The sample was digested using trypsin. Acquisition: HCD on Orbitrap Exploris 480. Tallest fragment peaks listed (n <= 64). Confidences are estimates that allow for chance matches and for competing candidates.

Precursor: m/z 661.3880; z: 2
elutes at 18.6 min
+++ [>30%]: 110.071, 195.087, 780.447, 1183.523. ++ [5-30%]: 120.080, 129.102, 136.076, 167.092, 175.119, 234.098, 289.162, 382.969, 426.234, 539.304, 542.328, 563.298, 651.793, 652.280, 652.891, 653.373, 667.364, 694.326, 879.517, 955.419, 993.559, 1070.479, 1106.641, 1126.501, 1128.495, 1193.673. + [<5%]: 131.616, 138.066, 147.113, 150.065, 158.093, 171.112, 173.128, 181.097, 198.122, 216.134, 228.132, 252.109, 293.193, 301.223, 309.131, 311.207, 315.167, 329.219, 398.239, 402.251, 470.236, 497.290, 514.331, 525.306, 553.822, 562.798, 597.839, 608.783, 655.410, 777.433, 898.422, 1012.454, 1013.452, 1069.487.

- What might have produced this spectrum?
  KSINVIQHINR, 99%

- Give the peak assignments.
  y1 175.119
y2 289.162
y4 539.304
y5 667.364
y6 780.447
y7 879.517
y8 993.559
y9 1106.641
y9^2 553.822
y10 1193.673
b2 216.134
b3 329.219
b5 542.328
b6 655.410
y1-NH3 158.093
b2-H2O 198.122
b3-H2O 311.207
b4-NH3 426.234
b5-NH3 525.306
a3 301.223
a5 514.331
int. IN 228.132
int. SIN 315.167
imm H 110.071
Probable co-eluting peptide: HGGGGGGFGGGGFGSR, charge 2, m/z 660.79; its peaks: b2 195.087, b3 252.109, b4 309.131, y8 694.326, y10 898.422, y12 1012.454, y13 1069.487, y14 1126.501, y15 1183.523